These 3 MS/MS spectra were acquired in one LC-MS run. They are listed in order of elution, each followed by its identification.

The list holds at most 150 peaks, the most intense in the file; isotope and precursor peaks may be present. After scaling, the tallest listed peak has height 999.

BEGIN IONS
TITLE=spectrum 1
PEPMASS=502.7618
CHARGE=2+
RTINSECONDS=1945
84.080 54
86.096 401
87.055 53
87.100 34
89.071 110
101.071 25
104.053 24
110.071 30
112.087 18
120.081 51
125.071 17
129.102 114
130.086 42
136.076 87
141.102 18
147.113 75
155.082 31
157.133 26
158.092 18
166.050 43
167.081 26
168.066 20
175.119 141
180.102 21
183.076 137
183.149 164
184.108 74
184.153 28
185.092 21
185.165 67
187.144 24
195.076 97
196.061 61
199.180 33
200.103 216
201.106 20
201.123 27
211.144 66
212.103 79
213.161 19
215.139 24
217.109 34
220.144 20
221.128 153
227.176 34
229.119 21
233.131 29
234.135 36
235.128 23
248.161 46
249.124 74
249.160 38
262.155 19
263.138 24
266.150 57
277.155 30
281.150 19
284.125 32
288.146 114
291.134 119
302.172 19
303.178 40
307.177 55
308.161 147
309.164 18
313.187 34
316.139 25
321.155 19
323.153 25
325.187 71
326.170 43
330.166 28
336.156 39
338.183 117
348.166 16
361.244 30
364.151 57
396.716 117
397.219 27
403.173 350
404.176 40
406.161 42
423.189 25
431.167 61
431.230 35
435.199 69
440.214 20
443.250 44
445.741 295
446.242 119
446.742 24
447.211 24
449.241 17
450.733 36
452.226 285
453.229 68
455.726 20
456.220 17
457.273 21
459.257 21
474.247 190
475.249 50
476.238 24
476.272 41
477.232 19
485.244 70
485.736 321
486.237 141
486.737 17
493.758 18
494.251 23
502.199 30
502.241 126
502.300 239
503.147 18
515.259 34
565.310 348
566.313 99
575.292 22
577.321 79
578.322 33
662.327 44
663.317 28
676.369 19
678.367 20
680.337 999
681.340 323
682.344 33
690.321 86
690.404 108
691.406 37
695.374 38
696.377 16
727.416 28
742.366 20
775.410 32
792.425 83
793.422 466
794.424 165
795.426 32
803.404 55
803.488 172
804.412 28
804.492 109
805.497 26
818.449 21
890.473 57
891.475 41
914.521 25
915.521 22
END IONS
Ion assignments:
y1	175.119
y2	338.183
y3	452.226
y4	565.310
y5	680.337
y6	793.422
y7	890.473
y7++	445.741
b2	212.103
b3	325.187
b4	440.214
y1-NH3	158.092
y2-NH3	321.155
y3-NH3	435.199
y5-H2O	662.327
y5-NH3	663.317
y6-H2O	775.410
b2-NH3	195.076
b3-H2O	307.177
b3-NH3	308.161
b4-NH3	423.189
a1	87.055
a2	184.108
precursor-H2O++	493.758
precursor-NH3++	494.251
int PL-CO	183.149
int LD-CO	201.123
int PL	211.144
int LD	229.119
int PLD	326.170
L/I immonium	86.096
R-NH3 immonium	112.087
Y immonium	136.076
L/I immonium isotope	87.100
int PL-CO isotope	184.153
b3-NH3 isotope	309.164
y7++ isotope	446.242
y7++ 2nd isotope	446.742
y3 isotope	453.229
y4 isotope	566.313
y5 isotope	681.340
y5 2nd isotope	682.344
y6 isotope	794.424
y6 2nd isotope	795.426
y7 isotope	891.475
Sequence: NPLDLNYR
Estimated probability: 99%

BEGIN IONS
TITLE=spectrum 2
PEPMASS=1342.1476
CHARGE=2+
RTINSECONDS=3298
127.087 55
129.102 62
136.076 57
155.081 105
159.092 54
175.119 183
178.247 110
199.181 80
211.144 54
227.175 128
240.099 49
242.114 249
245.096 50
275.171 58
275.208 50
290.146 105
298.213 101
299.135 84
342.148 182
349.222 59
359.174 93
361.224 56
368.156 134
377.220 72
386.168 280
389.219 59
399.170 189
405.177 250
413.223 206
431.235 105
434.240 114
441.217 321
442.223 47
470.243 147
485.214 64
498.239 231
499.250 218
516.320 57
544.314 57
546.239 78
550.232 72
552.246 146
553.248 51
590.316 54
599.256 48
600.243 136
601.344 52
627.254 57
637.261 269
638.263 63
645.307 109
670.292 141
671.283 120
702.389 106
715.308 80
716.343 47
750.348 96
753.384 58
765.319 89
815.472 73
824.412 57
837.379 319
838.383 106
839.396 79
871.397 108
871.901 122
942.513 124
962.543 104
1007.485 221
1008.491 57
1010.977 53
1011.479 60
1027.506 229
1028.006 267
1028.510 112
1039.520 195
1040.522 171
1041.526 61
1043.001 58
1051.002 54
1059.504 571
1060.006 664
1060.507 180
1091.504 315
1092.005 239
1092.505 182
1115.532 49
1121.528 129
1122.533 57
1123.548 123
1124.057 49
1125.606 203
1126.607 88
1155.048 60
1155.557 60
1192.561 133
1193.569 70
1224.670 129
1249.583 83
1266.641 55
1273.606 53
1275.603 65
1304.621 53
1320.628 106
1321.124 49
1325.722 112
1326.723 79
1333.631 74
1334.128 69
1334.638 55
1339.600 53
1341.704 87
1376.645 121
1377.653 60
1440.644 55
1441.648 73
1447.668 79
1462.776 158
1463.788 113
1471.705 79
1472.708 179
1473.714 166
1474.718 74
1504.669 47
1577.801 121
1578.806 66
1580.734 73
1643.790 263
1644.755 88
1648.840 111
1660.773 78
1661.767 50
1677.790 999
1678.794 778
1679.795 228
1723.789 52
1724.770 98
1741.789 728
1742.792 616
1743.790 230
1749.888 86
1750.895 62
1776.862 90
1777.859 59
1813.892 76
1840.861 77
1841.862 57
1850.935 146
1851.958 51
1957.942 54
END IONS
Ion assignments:
y1	175.119
y2	290.146
y4	550.232
y5	637.261
y6	750.348
y7	837.379
y9	1007.485
y10	1121.528
y11	1192.561
y12	1339.600
y13	1440.644
y16	1741.789
y16++	871.397
y17	1840.861
y20++	1091.504
b2	227.175
b3	298.213
b9	942.513
y12-CH4SO	1275.603
y13-CH4SO	1376.645
y15-CH4SO	1580.734
y16-CH4SO	1677.790
y16-H2O	1723.789
y16-NH3	1724.770
y16-CH4SO++	839.396
y17-CH4SO	1776.862
y20-CH4SO++	1059.504
a2	199.181
precursor-NH3++	1333.631
int PPM[Oxidation]	342.148
int LAFG	389.219
int GPPM[Oxidation]	399.170
int PPM[Oxidation]V	441.217
int PM[Oxidation]VPG	498.239
int PM[Oxidation]VPGF	645.307
int PPM[Oxidation]V isotope	442.223
y5 isotope	638.263
y7 isotope	838.383
y16++ isotope	871.901
y9 isotope	1008.491
y20-CH4SO++ isotope	1060.006
y20-CH4SO++ 2nd isotope	1060.507
y20++ isotope	1092.005
y20++ 2nd isotope	1092.505
y10 isotope	1122.533
y11 isotope	1193.569
precursor-NH3++ isotope	1334.128
precursor-NH3++ 2nd isotope	1334.638
y13-CH4SO isotope	1377.653
y13 isotope	1441.648
y16-CH4SO isotope	1678.794
y16-CH4SO 2nd isotope	1679.795
y16 isotope	1742.792
y16 2nd isotope	1743.790
y17-CH4SO isotope	1777.859
y17 isotope	1841.862
Sequence: ILAFGPPM[Oxidation]VPGFTM[Oxidation]ANGLSISMEDR
Estimated probability: 99%

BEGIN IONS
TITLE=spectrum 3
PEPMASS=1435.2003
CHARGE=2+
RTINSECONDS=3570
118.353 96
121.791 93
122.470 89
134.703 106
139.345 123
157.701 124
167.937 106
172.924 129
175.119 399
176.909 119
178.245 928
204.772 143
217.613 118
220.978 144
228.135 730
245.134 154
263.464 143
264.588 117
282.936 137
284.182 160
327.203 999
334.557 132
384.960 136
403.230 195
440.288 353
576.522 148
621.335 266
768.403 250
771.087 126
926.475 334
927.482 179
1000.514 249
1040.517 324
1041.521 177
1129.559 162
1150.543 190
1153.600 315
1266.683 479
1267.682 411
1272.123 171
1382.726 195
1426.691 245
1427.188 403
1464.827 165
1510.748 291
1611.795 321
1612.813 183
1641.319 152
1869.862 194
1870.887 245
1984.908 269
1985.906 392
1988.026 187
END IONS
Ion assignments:
y1	175.119
y3	403.230
y5	621.335
y6	768.403
y8	926.475
y9	1040.517
y10	1153.600
y11	1266.683
y13	1510.748
y14	1611.795
y17	1984.908
b2	228.135
b3	327.203
b4	440.288
b9	1000.514
b10	1129.559
precursor-NH3++	1426.691
int LM	245.134
y8 isotope	927.482
y9 isotope	1041.521
y11 isotope	1267.682
precursor-NH3++ isotope	1427.188
y17 isotope	1985.906
Sequence: LNVLMGEKDEETEDILNSAFAFLDR
Estimated probability: 99%

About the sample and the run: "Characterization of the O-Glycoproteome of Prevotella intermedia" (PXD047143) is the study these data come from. The sample material stems from Prevotella intermedia ATCC 25611 = DSM 20706. Experimental condition: strain: ATCC 25611. Enzyme used for proteolysis: trypsin. Run on Orbitrap Fusion Lumos.